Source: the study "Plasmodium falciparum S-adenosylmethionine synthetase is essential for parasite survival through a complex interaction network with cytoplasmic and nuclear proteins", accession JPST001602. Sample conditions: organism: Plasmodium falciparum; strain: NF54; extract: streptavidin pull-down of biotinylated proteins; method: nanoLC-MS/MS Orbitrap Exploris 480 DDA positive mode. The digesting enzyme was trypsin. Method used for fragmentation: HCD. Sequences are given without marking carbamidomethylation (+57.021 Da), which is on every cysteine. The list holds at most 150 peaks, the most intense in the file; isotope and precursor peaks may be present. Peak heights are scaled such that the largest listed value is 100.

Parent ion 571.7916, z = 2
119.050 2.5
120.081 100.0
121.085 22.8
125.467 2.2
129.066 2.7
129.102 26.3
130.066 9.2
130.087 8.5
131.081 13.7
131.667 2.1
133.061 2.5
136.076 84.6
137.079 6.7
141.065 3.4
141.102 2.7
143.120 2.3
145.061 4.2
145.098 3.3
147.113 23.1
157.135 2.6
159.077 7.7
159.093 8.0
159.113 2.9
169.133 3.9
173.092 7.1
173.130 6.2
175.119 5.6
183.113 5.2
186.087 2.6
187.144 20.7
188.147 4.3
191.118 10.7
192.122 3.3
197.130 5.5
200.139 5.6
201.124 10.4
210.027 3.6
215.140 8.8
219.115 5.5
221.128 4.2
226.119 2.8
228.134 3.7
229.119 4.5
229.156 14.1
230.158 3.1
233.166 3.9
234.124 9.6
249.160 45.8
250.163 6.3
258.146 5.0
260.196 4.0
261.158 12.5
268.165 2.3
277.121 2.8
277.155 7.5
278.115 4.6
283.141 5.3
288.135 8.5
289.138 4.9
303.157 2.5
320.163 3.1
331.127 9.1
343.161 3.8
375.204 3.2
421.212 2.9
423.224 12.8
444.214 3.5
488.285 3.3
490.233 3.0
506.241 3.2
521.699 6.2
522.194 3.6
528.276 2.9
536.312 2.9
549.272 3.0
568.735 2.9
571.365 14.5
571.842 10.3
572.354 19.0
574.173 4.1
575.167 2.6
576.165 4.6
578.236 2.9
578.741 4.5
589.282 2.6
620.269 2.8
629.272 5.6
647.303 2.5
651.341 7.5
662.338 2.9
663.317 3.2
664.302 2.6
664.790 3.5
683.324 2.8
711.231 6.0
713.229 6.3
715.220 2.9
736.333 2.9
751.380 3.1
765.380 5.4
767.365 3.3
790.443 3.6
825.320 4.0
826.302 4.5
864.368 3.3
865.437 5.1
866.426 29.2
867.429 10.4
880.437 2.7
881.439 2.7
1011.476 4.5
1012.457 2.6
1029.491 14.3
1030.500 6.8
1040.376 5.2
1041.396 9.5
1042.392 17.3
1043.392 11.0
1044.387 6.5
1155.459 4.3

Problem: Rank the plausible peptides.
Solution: IYTNDIFEK (99%)

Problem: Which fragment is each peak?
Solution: y1 = 147.113 | y3 = 423.224 | y4 = 536.312 | y5 = 651.341 | y6 = 765.380 | y7 = 866.426 | y8 = 1029.491 | b2 = 277.155 | y1-18 = 129.102 | y1-17 = 130.087 | y2-18 = 258.146 | y8-18 = 1011.476 | y8-17 = 1012.457 | y8-18(2+) = 506.241 | a2 = 249.160 | int(DI-28) = 201.124 | int(DI) = 229.119 | int(FE) = 277.121 | int(TND) = 331.127 | int(NDI) = 343.161 | int(NDIF) = 490.233 | imm F = 120.081 | imm Y = 136.076 | imm F+i = 121.085 | imm Y+i = 137.079 | a2+i = 250.163 | y7+i = 867.429 | y8+i = 1030.500

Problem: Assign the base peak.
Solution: mz=120.081; ion=imm F; description=the immonium ion of phenylalanine